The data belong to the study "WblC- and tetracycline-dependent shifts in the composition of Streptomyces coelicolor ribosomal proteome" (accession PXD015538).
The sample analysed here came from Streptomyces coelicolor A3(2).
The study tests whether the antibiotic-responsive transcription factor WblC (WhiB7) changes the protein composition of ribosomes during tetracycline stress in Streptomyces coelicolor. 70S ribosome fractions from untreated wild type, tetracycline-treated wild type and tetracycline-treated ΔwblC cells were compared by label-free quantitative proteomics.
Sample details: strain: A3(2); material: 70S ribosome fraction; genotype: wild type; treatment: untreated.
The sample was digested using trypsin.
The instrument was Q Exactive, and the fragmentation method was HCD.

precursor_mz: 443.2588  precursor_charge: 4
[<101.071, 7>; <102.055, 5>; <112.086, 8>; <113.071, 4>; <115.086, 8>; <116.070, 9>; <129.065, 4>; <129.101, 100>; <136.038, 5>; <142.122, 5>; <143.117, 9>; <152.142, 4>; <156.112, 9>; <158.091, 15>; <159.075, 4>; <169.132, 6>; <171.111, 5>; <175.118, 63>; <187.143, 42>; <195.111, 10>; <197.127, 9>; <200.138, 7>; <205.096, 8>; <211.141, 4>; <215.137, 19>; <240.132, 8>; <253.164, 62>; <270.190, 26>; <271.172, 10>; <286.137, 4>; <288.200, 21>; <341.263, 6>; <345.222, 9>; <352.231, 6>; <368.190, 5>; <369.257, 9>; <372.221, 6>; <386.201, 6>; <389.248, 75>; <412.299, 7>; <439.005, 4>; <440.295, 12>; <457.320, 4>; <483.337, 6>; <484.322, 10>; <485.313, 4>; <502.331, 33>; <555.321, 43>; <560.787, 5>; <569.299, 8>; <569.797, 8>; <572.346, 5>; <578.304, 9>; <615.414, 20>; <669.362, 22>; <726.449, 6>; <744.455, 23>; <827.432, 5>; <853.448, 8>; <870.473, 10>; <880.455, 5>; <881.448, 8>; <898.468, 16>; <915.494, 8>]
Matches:
1) LRVADNTGAKEILTIR (confidence 0.99)
Molecular formula: C76H136N24O24 | Precursor mass error: -5.5 ppm | Bond coverage: 13 of 15 | Source protein: Large ribosomal subunit protein uL14 (rplN, Q9L0D0) | Location: 8-23 | Organism: Streptomyces coelicolor | Observed mass: 1769.006 Da
Peaks accounted for: 389.248 = y3, 175.118 = y1, 253.164 = b2-NH3, 555.321 = b5, 187.143 = int(LT-CO), 502.331 = y4, 270.190 = b2, 744.455 = y6, 669.362 = b6, 288.200 = y2, 615.414 = y5, 215.137 = int(LT), 898.468 = b9, 158.091 = y1-NH3, 440.295 = b4, 271.172 = y2-NH3, 870.473 = a9, 484.322 = y4-H2O, 197.127 = int(LT-H2O), 578.304 = b11++, 369.257 = b3, 143.117 = int(VA-CO), 569.797 = b11-NH3++, 569.299 = b11-H2O++, 112.086 = immonium R-NH3, 881.448 = b9-NH3, 412.299 = a4, 101.071 = int(GA-CO), 200.138 = int(AK), 341.263 = a3, 352.231 = b3-NH3, 386.201 = int(GAKE), 372.221 = y3-NH3, 726.449 = y6-H2O, 171.111 = int(VA), 880.455 = b9-H2O, 827.432 = b8, 102.055 = immonium E, 286.137 = int(VAD), 129.065 = int(GA), 159.075 = int(TG), 439.005 = prec-NH3++++